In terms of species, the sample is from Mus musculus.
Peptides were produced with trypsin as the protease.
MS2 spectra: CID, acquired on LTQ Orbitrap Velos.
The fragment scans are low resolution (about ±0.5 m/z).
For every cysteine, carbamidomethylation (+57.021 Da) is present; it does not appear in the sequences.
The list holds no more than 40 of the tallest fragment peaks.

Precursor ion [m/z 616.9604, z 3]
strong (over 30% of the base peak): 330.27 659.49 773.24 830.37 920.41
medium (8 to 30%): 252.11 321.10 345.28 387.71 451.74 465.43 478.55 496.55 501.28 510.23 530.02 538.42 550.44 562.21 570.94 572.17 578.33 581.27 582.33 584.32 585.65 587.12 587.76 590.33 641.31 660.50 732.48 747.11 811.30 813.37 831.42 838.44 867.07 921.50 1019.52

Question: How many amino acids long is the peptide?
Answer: Length: 16 residues.

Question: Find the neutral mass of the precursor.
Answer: Mass (neutral) 1847.859 Da, computed as (m/z − 1.00728) × 3.

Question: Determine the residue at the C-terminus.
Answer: Arginine, written R.

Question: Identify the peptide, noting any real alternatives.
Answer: DLKTM(ox)TDVVGNPEEER
Reliability: 99%
Other candidates: none in contention

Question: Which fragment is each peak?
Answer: y4 at 562.21, y5 at 659.49, y5++ at 330.27, y6 at 773.24, y7 at 830.37, y8++ at 465.43, y10++ at 572.17, y13++ at 747.11, b8 at 920.41, b9 at 1019.52, b9++ at 510.23, y5-H2O at 641.31, y7-NH3 at 813.37, b8-H2O++ at 451.74, b9-H2O++ at 501.28, y5 isotope at 660.50, y7 isotope at 831.42, b8 isotope at 921.50

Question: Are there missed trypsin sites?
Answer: n = 1; after K3.

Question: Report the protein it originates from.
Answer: SWI/SNF-related matrix-associated actin-dependent regulator of chromatin subfamily D member 1 (Smarcd1, Q61466), residues 462 to 477.

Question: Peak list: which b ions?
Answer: b8 and b9.

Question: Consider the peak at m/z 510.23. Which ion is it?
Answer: Peak m/z 510.23 -> b9++: the first 9 residues (DLKTMTDVV), charge 2+.